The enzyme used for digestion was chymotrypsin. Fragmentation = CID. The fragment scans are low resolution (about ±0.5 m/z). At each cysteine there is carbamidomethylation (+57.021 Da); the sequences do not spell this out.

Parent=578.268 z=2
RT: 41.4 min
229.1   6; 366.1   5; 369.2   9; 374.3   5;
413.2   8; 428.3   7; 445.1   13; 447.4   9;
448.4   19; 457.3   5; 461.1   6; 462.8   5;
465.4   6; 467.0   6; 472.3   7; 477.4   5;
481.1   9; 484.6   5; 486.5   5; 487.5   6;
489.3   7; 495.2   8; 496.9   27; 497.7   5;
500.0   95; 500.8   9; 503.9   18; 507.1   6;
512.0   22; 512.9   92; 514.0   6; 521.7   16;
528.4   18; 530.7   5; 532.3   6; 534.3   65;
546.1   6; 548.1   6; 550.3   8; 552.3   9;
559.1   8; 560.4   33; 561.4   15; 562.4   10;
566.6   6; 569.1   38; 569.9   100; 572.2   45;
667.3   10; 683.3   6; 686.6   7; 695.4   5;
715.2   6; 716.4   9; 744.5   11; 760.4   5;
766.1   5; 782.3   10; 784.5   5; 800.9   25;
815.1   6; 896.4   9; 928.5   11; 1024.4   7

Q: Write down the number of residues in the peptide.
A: The peptide has 10 residues.

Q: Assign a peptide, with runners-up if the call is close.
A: HDLDVSDNQL (99%)

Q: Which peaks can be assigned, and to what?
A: b(9)^2 (512.9); prec-H2O^2 (569.1); b(6) (667.3); b(7) (782.3); a(5) (552.3); b(4) (481.1); b(8) (896.4); y(5)-NH3 (559.1); b(9) (1024.4); y(4) (489.3); y(3) (374.3); b(3) (366.1)

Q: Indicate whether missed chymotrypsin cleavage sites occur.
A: Cleavage was missed after L3, for a total of 1.